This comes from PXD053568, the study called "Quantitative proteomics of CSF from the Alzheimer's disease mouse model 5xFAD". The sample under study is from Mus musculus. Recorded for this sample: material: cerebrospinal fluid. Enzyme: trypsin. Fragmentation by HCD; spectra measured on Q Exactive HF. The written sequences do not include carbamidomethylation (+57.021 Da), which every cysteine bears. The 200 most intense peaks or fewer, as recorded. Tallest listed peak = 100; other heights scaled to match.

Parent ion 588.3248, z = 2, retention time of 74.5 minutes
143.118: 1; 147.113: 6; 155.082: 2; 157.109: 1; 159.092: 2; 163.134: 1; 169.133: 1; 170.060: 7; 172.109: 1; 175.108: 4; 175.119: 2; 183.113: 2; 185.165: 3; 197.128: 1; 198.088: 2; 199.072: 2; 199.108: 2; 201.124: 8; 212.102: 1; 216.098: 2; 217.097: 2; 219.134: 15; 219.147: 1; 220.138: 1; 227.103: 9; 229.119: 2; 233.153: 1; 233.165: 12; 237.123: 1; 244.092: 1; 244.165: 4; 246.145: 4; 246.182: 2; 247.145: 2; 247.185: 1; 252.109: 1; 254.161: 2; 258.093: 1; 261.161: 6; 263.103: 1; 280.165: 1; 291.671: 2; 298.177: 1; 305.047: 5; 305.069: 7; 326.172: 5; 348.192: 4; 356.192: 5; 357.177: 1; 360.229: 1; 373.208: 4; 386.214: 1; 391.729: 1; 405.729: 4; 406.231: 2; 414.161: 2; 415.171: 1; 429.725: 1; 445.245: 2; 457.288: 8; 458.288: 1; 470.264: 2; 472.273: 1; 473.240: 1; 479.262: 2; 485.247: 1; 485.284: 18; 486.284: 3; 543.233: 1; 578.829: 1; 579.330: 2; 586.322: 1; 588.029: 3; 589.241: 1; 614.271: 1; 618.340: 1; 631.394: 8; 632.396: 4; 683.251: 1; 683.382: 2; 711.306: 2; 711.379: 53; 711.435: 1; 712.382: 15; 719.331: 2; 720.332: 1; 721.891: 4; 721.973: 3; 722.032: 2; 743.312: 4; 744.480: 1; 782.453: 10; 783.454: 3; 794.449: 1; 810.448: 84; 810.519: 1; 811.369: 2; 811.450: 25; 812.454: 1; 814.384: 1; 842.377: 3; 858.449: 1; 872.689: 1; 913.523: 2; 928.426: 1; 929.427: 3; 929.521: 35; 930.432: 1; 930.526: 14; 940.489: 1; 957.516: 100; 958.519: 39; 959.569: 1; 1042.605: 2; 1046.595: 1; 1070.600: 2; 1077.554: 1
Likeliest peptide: RTQVPEVFLS
Estimated confidence: 99%
Chemical formula: C53H86N14O16 | Calculated monoisotopic mass: 1174.6346 Da | Mass error: +0.4 ppm | Intensity explained: 76% | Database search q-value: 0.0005 | From protein: Vitamin D-binding protein (Gc, P21614) | Protein positions: 353-362 | Protein's organism: Mus musculus | Specificity: one end was not made by the enzyme | Residues the ladder does not order: R1-Q3
Assigned peaks: internal-VP-CO (169.13) | internal-VP (197.13) | internal-PE-CO (199.11) | y2-H2O (201.12) | y2 (219.13) | internal-VF-CO (219.15) | y2 13C (220.14) | internal-PE (227.10) | internal-EV (229.12) | internal-FL-CO (233.17) | internal-VF (247.15) | internal-FL (261.16) | b5++ (291.67) | internal-VPE (326.17) | y3-H2O (348.19) | b6++ (356.19) | internal-VFL (360.23) | b3 (386.21) | b7++ (405.73) | b7++ 13C (406.23) | a4 (457.29) | a4 13C (458.29) | internal-PEVF (473.24) | b8++ (479.26) | b4 (485.28) | b4 13C (486.28) | internal-PEVFL (586.32) | a6 (683.38) | b6 (711.38) | b6 13C (712.38) | a7 (782.45) | a7 13C (783.45) | b7 (810.45) | b7 13C (811.45) | b7 13C2 (812.45) | a8 (929.52) | a8 13C (930.53) | b8-NH3 (940.49) | b8 (957.52) | b8 13C (958.52) | a9 (1042.61) | b9 (1070.60)